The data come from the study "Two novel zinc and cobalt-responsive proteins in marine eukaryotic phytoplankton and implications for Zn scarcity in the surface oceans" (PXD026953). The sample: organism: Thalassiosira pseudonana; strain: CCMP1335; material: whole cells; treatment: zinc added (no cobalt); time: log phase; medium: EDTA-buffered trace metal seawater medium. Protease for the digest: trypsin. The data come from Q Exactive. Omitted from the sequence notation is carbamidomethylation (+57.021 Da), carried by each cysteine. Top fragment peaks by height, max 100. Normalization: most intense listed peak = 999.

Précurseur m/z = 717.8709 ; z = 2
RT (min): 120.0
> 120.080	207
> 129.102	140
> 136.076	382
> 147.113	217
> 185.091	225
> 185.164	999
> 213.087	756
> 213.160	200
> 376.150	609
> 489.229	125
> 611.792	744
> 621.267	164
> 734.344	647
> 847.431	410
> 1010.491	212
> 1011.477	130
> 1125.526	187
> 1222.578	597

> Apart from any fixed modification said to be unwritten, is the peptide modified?
Negative.

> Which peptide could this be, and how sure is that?
VIPDYILDQCAK
Certainty: high
Other candidates: none

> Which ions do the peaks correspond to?
y1-18 129.10, Imm-Y 136.08, y1 147.11, int PD-28 185.09, a2 185.16, int PD 213.09, b2 213.16, int PDY 376.15, y10^2 611.79, y5 621.27, y6 734.34, y7 847.43, y8 1010.49, y9 1125.53, y10 1222.58